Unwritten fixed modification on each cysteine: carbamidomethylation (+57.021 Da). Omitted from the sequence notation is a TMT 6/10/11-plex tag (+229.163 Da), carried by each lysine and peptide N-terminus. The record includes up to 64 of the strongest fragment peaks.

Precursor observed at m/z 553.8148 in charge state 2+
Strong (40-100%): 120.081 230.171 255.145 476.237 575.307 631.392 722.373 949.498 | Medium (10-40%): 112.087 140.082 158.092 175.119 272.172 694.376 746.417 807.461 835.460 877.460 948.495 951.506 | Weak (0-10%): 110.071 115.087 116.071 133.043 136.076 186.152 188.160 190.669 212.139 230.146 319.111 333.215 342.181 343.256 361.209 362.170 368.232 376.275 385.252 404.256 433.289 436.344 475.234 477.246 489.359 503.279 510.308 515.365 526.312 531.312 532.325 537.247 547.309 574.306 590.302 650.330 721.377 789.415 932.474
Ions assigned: 175.12: y1 | 272.17: y2 | 385.25: y3 | 532.33: y4 | 631.39: y5 | 746.42: y6 | 361.21: b1 | 476.24: b2 | 575.31: b3 | 722.37: b4 | 835.46: b5 | 158.09: y1-NH3 | 255.15: y2-NH3 | 368.23: y3-NH3 | 333.22: a1 | 547.31: a3 | 694.38: a4 | 807.46: a5 | 362.17: internal DVF | 112.09: imm(R-NH3) | 120.08: imm(F) | 230.17: whole tag
Rank 1: MDVFLPR
ID confidence: firm, 99%
Elemental formula: C48[13C]4H84N11[15N]O12S
Share of listed intensity explained: 71%
Protein: Serpin E3 (SERPINE3, A8MV23)
Protein positions: 294-300
Species: Homo sapiens
Order taken from the database: none

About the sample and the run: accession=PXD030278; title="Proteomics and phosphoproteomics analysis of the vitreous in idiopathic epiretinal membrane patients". This one is from Homo sapiens. The study characterizes the vitreous proteome and phosphoproteome of patients with idiopathic epiretinal membrane, compared with patients with idiopathic macular hole as controls, to find fibrosis-related biomarkers and therapeutic targets. Samples were TMT-labelled and pooled, with parallel reaction monitoring used for verification. Experimental condition: material: vitreous humor. The enzyme used for digestion was trypsin. Run on Orbitrap Exploris 480, fragmented with HCD.